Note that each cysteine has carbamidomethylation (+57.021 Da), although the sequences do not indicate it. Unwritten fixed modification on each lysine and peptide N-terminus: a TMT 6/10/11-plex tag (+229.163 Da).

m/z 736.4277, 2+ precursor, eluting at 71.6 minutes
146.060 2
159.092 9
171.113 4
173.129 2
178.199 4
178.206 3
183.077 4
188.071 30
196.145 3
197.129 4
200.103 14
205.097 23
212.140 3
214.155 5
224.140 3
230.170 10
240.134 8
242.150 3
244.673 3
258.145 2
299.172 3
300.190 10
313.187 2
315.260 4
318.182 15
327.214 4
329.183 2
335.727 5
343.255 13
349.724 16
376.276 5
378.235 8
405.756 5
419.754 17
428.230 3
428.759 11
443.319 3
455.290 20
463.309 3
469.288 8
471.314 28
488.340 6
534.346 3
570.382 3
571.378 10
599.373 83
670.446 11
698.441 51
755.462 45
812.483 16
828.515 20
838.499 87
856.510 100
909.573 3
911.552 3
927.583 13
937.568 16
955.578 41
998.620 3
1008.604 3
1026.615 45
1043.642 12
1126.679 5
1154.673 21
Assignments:
- y1, 205.097
- y2, 318.182
- b1, 343.255
- b2, 471.314
- b3, 599.373
- b4, 698.441
- b5, 755.462
- b6, 856.510
- b7, 955.578
- b8, 1026.615
- b9, 1154.673
- y3-H2O, 428.230
- b6-H2O, 838.499
- b7-H2O, 937.568
- b8-H2O, 1008.604
- a1, 315.260
- a2, 443.319
- a3, 571.378
- a4, 670.446
- a6, 828.515
- a7, 927.583
- a8, 998.620
- a9, 1126.679
- int(VA), 171.113
- int(AQ), 200.103
- int(QL-CO), 214.155
- int(VGT-H2O), 240.134
- int(QL), 242.150
- int(VGT), 258.145
- int(VAQ), 299.172
- int(AQL), 313.187
- int(GTVA), 329.183
- immonium W, 159.092
- intact tag, 230.170
Match: LQQVGTVAQLW
Chance of being right: 99%
Lower-ranked matches: none close
Explained intensity: 76%
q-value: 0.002
Protein: Mitochondrial amidoxime-reducing component 1 (Mtarc1, Q9CW42)
Location: 55-65
Taxon: Mus musculus
Precursor neutral mass: 1470.841 Da
Peptide ends: one end was not made by the enzyme
Residues whose order the peaks leave open: none

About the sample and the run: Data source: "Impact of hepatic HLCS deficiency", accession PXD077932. The sample was prepared from Mus musculus. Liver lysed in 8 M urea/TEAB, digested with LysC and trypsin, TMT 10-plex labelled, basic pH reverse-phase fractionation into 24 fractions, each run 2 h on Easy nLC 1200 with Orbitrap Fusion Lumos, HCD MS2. The sample: run type: fraction series; material: liver; genotype: Hlcs floxed; time: 24 h fasted; tmt mix: eGFP-injected control and iCre-injected Hlcs liver knockout; fraction: 10. Protein digestion was performed with trypsin. Measured on Orbitrap Fusion Lumos (HCD).